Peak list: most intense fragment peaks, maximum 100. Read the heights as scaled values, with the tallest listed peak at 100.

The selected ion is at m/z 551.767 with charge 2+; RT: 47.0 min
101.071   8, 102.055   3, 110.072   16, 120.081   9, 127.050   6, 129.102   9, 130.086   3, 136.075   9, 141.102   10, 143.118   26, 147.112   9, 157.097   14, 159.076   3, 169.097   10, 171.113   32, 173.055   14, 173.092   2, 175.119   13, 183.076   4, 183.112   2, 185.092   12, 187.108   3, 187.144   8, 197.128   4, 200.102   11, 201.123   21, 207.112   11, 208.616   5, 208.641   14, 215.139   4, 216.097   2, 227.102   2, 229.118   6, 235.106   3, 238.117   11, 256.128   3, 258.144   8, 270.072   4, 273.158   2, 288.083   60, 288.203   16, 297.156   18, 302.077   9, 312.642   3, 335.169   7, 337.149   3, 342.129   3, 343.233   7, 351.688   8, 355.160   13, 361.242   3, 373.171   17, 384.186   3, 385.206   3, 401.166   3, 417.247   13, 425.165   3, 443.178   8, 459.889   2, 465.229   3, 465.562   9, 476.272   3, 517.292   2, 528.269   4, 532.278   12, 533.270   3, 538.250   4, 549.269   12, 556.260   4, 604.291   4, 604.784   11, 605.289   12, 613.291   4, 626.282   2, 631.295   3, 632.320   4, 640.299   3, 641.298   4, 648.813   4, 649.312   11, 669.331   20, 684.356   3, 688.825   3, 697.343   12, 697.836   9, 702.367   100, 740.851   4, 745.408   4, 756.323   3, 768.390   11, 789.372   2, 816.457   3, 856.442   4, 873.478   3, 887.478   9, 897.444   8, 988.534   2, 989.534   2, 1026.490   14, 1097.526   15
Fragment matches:
  147.112 y1 +K
  361.242 y3 +TI
  476.272 y4 +D
  702.367 y6 +PE
  351.688 y6++
  173.055 b2 +GD
  288.083 b3 +D
  401.166 b4 +I
  129.102 y1-H2O
  130.086 y1-NH3
  343.233 y3-H2O
  684.356 y6-H2O
  270.072 b3-H2O
  373.171 a4
  342.129 internal PED
  443.178 internal PEDT
  556.260 internal PEDTI
  102.055 imm E
Leading candidate: GDDIPEDTIK
Estimated confidence: high
Other candidates: nothing close
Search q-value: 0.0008
Protein match: La protein 1 (LA1, Q93ZV7)
Neutral mass: 1101.519 Da
Residues the ladder does not order: G1-D2, P5-E6, T8-I9

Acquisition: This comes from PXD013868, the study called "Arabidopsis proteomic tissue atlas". The biological material was derived from Arabidopsis thaliana. Conditions of this sample: strain: Columbia-0; genotype: wild type. Enzyme used for proteolysis: trypsin. Mass spectrometer: Q Exactive HF. Fragmentation method: HCD.